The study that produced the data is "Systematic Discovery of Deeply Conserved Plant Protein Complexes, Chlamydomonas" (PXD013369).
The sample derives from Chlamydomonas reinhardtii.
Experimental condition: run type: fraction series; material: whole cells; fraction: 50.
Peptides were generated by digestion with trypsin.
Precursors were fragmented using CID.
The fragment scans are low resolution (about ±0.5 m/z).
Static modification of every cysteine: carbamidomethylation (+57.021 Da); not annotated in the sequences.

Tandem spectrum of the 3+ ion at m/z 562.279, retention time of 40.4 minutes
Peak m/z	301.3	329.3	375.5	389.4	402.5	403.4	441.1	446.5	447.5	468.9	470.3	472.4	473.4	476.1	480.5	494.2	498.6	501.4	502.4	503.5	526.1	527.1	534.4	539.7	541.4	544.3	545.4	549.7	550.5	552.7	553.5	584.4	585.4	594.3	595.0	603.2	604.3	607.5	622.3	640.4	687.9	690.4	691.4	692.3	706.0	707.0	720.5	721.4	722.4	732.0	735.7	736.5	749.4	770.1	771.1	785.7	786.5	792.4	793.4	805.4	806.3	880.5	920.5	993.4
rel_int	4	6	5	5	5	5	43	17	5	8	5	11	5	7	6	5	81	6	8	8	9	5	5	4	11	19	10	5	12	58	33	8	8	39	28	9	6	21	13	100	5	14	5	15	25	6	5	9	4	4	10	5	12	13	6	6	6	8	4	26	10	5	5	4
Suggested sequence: RPLMPPGMDMSPEVK
Reliability: 99%
Mods: none | Chemical formula: C72H121N19O21S3 | Calculated mass: 1683.8147 Da | Observed mass: 1683.815 Da
Fragment matches:
b9++: 498.6
b8++: 441.1
y11++: 594.3
y7: 805.4
b11++: 607.5
b6: 692.3
y6: 690.4
b14++: 770.1
b7: 749.4
y5-H2O: 541.4
y4: 472.4
y7 isotope: 806.3
y11-H2O++: 585.4
y8++: 468.9
b13++: 720.5
y7++: 403.4
y6 isotope: 691.4
b8: 880.5
y9: 993.4